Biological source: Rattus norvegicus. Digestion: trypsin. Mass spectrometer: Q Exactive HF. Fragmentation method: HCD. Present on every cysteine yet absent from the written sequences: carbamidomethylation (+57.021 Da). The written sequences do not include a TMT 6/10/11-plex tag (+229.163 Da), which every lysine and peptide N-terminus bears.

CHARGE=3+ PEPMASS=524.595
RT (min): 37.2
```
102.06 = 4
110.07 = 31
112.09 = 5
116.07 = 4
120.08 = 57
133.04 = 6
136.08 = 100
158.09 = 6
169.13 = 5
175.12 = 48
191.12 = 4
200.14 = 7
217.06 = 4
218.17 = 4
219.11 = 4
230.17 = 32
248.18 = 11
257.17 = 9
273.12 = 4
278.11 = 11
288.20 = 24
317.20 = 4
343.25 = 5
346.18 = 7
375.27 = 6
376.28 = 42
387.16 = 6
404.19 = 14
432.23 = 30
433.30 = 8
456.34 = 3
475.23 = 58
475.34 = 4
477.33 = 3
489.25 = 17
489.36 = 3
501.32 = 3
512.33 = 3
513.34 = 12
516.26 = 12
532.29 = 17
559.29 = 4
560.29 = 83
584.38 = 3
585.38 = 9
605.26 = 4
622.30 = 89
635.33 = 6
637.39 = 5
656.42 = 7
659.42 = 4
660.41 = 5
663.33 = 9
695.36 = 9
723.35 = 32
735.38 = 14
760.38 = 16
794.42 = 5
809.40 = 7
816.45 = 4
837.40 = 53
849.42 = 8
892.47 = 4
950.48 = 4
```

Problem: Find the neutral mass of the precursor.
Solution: 1570.763 Da = 3 × (m/z − 1.00728).

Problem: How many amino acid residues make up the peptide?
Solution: The peptide is 12 residues long.

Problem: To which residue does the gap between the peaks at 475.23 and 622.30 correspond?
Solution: For a gap of 147.07, the match is phenylalanine (F), with residue mass 147.07.

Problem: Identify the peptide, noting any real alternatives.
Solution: SN(+0.98)GAYNIFANDR
Match confidence: 0.99
Competing matches: -

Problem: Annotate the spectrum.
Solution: 112.09 [R-NH3 immonium], 120.08 [F immonium], 136.08 [Y immonium], 158.09 [y1-NH3], 175.12 [y1], 191.12 [internal FA-CO], 219.11 [internal FA], 230.17 [whole tag], 273.12 [y2-NH3], 278.11 [internal YN], 317.20 [b1], 387.16 [y3-NH3], 404.19 [y3], 432.23 [b2], 475.23 [y4], 489.25 [b3], 532.29 [a4], 560.29 [b4], 622.30 [y5], 695.36 [a5], 723.35 [b5], 735.38 [y6], 809.40 [a6], 837.40 [b6], 849.42 [y7], 950.48 [b7]

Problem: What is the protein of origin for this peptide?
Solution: Nidogen-1 (Nid1, P08460), residues 142 to 153 (not unique: other genes encoding it, 1).

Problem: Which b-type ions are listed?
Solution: b1, b2, b3, b4, b5, b6 and b7.